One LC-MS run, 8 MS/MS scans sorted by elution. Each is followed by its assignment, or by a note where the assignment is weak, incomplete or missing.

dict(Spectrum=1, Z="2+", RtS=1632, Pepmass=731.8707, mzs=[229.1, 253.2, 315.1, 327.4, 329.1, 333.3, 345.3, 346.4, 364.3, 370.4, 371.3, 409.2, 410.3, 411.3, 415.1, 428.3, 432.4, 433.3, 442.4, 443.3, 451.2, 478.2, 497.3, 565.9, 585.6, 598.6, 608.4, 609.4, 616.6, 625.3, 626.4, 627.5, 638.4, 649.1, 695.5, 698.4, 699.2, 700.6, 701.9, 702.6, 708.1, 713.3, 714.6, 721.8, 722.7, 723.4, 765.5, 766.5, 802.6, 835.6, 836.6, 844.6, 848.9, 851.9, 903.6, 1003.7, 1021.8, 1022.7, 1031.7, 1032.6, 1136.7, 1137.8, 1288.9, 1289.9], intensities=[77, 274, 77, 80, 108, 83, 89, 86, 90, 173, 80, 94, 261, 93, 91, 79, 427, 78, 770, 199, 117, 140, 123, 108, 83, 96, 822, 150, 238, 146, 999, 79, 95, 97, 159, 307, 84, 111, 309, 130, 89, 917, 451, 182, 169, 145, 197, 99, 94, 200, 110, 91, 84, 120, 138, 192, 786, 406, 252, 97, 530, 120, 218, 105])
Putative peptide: (+57.02)-LRDWHHEVSAR
Est. probability: 0.55
Peak labels:
* 229.1 = y2-NH3
* 327.4 = b2
* 333.3 = y3
* 432.4 = y4
* 433.3 = y4 13C
* 442.4 = b3
* 443.3 = b3 13C
* 565.9 = b8(2+)
* 698.4 = y6
* 699.2 = y6 13C
* 765.5 = b5
* 766.5 = b5 13C
* 835.6 = y7
* 836.6 = y7 13C
* 1003.7 = y8-H2O or a7
* 1021.8 = y8
* 1022.7 = y8 13C
* 1031.7 = b7
* 1032.6 = b7 13C
* 1136.7 = y9
* 1137.8 = y9 13C

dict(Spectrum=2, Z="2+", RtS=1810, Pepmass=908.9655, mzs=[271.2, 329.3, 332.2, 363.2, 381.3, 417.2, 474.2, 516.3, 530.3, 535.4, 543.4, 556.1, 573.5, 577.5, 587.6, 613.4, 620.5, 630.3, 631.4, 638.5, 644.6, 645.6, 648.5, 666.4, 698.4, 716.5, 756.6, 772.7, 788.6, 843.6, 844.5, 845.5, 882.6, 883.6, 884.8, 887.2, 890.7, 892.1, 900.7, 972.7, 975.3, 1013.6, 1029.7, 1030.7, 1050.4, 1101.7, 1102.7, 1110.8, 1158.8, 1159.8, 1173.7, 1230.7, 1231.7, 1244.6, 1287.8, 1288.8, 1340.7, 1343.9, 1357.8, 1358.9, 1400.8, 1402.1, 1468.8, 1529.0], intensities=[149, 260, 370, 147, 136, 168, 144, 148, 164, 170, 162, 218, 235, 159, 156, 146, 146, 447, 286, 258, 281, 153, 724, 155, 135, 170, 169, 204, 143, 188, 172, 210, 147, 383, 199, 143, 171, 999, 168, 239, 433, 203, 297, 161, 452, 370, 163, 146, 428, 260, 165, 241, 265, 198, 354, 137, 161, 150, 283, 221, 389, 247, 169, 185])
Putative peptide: unknown

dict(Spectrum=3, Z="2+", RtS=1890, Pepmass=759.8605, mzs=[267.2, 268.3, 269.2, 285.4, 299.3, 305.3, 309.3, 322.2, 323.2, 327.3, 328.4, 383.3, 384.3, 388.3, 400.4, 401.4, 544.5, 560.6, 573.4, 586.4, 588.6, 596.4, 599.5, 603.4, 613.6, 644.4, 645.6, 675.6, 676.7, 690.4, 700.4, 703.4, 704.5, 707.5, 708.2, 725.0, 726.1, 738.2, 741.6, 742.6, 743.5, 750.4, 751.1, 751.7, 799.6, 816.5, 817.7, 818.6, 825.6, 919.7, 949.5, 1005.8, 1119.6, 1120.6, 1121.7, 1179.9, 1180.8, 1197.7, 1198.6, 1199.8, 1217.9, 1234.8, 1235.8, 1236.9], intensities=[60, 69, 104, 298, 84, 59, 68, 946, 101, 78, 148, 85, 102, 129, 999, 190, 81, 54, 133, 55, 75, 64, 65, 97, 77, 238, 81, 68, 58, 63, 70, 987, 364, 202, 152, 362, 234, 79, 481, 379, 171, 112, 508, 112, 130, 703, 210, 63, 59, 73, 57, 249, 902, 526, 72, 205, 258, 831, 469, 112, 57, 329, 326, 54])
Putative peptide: RKN(+0.98)GLMDHEDFR
Est. probability: 0.98
Peak labels:
* 267.2 = b2-H2O
* 268.3 = b2-NH3
* 285.4 = b2
* 305.3 = y2-NH3
* 322.2 = y2
* 383.3 = b3-NH3
* 400.4 = b3
* 401.4 = b3 13C
* 560.6 = y9(2+)
* 599.5 = b10(2+)
* 703.4 = y5
* 704.5 = y5 13C
* 751.1 = precursor-H2O(2+)
* 816.5 = b7
* 817.7 = b7 13C
* 949.5 = y7
* 1119.6 = y9
* 1120.6 = y9 13C
* 1197.7 = b10
* 1198.6 = b10 13C

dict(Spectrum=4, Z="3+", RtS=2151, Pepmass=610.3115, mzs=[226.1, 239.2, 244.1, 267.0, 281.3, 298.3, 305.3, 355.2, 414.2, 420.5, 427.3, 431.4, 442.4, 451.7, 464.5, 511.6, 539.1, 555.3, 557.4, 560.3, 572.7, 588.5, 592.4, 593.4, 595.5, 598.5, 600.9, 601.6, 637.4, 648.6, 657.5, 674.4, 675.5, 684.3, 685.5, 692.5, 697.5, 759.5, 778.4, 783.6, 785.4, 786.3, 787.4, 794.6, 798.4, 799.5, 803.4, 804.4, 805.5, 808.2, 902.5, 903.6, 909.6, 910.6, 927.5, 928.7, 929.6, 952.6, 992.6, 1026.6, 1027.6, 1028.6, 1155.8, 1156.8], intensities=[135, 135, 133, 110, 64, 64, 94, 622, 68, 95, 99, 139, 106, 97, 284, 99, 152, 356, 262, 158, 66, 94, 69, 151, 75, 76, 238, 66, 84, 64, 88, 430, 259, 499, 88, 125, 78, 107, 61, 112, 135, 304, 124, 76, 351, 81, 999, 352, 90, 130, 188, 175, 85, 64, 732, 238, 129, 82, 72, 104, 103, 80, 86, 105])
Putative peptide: VRE(+57.02)LENEVENEQKR
Est. probability: 0.55
Next best: (+57.02)-VRELENEVENEQKR (0.15)
Peak labels (first sequence):
* 239.2 = b2-NH3
* 442.4 = b3
* 451.7 = y7(2+)
* 464.5 = b7(2+)
* 555.3 = b4
* 560.3 = y4
* 674.4 = y5
* 684.3 = b5
* 685.5 = b5 13C
* 778.4 = y12-H2O(2+)
* 785.4 = y6-H2O
* 786.3 = y6-NH3
* 798.4 = b6
* 799.5 = b6 13C
* 803.4 = y6
* 804.4 = y6 13C
* 902.5 = y7
* 927.5 = b7
* 928.7 = b7 13C
* 1026.6 = b8

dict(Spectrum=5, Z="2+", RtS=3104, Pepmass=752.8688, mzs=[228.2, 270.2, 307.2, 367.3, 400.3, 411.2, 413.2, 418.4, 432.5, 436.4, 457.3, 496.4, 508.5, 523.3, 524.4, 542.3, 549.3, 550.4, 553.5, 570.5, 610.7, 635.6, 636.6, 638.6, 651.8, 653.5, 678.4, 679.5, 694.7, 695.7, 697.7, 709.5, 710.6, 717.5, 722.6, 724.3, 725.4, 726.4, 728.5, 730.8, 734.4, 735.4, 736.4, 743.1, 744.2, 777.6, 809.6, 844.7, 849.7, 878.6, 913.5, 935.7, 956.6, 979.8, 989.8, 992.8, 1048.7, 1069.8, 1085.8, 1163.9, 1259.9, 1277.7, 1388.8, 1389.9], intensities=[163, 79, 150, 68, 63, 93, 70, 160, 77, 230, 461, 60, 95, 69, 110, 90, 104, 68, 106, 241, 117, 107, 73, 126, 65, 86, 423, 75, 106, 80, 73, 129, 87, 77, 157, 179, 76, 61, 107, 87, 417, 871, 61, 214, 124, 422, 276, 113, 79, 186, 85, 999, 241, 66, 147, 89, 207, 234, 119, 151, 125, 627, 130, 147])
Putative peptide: (+57.02)-AVNDLGTVEIEC(+57.02)K
Est. probability: 0.55
Peak labels:
* 228.2 = b2
* 307.2 = y2
* 418.4 = y3-H2O
* 436.4 = y3
* 457.3 = b4
* 542.3 = a5
* 549.3 = y4
* 553.5 = b5-NH3
* 570.5 = b5
* 678.4 = y5
* 679.5 = y5 13C
* 728.5 = b7
* 777.6 = y6
* 809.6 = b8-H2O
* 878.6 = y7
* 935.7 = y8
* 956.6 = b9
* 1048.7 = y9
* 1069.8 = b10
* 1163.9 = y10
* 1277.7 = y11

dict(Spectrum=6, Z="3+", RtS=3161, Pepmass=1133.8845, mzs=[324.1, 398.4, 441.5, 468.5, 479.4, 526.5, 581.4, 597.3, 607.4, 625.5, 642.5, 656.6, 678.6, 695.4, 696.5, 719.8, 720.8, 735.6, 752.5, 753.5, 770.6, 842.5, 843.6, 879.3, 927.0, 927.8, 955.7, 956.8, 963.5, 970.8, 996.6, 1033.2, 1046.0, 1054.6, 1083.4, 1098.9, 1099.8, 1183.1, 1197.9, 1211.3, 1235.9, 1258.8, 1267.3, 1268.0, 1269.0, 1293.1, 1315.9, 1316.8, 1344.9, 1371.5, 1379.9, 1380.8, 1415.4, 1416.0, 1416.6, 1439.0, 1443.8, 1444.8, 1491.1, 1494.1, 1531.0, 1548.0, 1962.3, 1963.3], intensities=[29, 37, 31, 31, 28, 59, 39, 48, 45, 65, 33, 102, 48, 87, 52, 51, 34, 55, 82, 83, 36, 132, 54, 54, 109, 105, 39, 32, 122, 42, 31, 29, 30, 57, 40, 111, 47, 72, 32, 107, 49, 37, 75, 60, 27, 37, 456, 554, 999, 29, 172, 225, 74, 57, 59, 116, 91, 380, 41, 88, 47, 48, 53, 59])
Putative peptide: GNDGAVGAAGPP(+15.99)GPTGPTGPP(+15.99)GFP(+15.99)GAVGAKGEAGPQGAR
Est. probability: 0.35
Peak labels:
* 398.4 = b5-NH3
* 625.5 = b8-NH3
* 642.5 = b8
* 656.6 = y7
* 695.4 = b9-H2O or b17(2+)
* 752.5 = b10-H2O
* 753.5 = b10-NH3
* 770.6 = b10
* 842.5 = y9
* 843.6 = y9 13C
* 927.0 = y20(2+)
* 955.7 = y21(2+)
* 970.8 = y10
* 1046.0 = y23-H2O(2+)
* 1054.6 = y23(2+)
* 1083.4 = y24(2+)
* 1098.9 = y12
* 1099.8 = y12 13C
* 1197.9 = y13
* 1235.9 = b15
* 1267.3 = y28(2+)
* 1315.9 = y29(2+)
* 1379.9 = y31(2+)
* 1415.4 = y32(2+)
* 1439.0 = y16
* 1443.8 = y33(2+)
* 1531.0 = b19-NH3
* 1548.0 = b19
* 1962.3 = b23
* 1963.3 = b23 13C

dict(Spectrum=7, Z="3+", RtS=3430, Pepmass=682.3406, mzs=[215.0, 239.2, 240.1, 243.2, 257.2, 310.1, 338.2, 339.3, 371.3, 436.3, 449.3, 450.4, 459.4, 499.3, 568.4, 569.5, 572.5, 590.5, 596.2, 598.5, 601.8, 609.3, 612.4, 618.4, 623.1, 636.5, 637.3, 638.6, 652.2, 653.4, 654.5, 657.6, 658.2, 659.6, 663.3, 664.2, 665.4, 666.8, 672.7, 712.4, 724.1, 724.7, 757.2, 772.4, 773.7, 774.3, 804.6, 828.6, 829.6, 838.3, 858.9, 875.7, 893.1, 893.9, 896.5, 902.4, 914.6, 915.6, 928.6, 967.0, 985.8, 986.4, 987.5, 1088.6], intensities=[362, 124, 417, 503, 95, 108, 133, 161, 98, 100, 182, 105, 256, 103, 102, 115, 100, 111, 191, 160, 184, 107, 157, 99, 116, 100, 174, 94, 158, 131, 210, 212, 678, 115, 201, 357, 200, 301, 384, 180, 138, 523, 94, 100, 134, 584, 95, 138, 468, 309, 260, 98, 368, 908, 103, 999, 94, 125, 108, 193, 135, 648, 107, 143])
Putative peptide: LEQQVDDLE(+57.02)GSLEQEKK
Est. probability: 0.15
Next best: LEQQVDDLEGSLEQEK(+57.02)K (0.10); LEQQVDDLEGSLE(+57.02)QEKK (0.05)
Peak labels (first sequence):
* 215.0 = a2
* 243.2 = b2
* 257.2 = y2-H2O
* 371.3 = b3
* 499.3 = b4
* 598.5 = b5
* 601.8 = y15(3+)
* 609.3 = y10(2+)
* 636.5 = b11(2+)
* 666.8 = y11(2+)
* 724.7 = y12(2+)
* 774.3 = y6
* 828.6 = b7
* 838.3 = y14(2+)
* 902.4 = y15(2+)

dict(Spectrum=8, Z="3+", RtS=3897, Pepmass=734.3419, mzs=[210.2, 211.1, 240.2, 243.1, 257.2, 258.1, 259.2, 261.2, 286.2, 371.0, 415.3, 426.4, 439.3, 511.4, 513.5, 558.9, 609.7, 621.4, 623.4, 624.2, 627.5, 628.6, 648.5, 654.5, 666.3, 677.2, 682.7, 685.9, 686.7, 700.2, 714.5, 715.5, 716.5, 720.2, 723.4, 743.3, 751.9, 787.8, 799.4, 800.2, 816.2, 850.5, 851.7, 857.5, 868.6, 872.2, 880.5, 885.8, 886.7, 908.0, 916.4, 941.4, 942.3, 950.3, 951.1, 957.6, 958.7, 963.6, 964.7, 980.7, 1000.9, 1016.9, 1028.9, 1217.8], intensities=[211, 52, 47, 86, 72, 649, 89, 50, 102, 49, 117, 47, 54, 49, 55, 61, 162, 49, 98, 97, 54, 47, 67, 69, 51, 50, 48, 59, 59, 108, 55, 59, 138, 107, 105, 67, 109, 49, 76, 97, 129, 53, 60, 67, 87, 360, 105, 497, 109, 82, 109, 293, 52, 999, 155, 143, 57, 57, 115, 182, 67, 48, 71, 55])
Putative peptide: K(+43.01)MEGDLNEMEIQLNHSNR
Est. probability: 0.60
Next best: (+43.01)-KMEGDLNEMEIQLNHSNR (0.25)
Peak labels (first sequence):
* 257.2 = y4(2+)
* 286.2 = b2-NH3
* 609.7 = b15(3+)
* 621.4 = y10(2+)
* 627.5 = y5
* 685.9 = y11(2+)
* 700.2 = b6-NH3
* 723.4 = y6-NH3
* 787.8 = b13(2+)
* 799.4 = y13(2+)
* 850.5 = y7-H2O
* 868.6 = y7
* 885.8 = y15(2+)
* 941.4 = y16-NH3(2+) or y16-H2O(2+)
* 950.3 = y16(2+)
* 963.6 = y8-H2O

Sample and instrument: The specimen is from Mus musculus. Proteolysis: trypsin. MS2 spectra: CID, acquired on LTQ Orbitrap Elite. MS2 resolution: low (0.5 m/z tolerance).